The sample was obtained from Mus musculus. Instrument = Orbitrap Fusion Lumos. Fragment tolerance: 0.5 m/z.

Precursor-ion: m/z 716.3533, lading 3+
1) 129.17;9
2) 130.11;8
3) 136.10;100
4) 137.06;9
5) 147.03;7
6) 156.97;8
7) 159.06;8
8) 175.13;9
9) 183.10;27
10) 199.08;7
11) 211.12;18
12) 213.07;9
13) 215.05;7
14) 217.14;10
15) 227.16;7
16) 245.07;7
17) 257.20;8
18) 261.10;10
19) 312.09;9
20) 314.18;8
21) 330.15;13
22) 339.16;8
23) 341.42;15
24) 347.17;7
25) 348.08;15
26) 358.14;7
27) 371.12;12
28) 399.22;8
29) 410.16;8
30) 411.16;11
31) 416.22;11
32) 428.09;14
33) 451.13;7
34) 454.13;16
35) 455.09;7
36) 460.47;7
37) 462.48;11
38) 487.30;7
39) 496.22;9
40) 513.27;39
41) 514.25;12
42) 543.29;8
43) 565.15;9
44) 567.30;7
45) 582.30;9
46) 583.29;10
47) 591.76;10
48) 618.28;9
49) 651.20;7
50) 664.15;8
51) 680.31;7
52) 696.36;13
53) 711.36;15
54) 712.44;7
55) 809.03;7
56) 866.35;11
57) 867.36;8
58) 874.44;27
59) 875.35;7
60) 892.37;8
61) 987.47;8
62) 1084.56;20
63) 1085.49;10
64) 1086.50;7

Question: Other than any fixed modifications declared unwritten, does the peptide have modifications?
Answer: Yes, namely phosphorylation on S14.

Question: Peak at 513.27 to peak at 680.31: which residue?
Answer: The separation is 167.04, consistent with serine (S) with phosphorylation at residue mass 167.00.

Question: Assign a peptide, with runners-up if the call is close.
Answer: LPDLQEIGVPLYES[+79.9663]PPGSR
Estimated probability: 0.99

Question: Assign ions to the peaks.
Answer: 136.10 immonium Y, 175.13 y_1, 183.10 a_2, 211.12 b_2, 245.07 y_2-NH3, 257.20 y_5²⁺, 399.22 y_4-NH3, 416.22 y_4, 496.22 y_5-NH3, 513.27 y_5, 514.25 y_5 M+1, 567.30 b_5, 582.30 y_6-H3PO4, 591.76 y_10²⁺, 680.31 y_6, 696.36 b_6, 711.36 y_7-H3PO4, 712.44 y_7-H3PO4 M+1, 809.03 b_14-H2O²⁺, 874.44 y_8-H3PO4, 875.35 y_8-H3PO4 M+1, 987.47 y_9-H3PO4, 1084.56 y_10-H3PO4

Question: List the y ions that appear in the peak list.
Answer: y1, y4, y5, y6 and y10.

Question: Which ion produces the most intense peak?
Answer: Ion: immonium Y. m/z: 136.10. Corresponds to the immonium ion of tyrosine.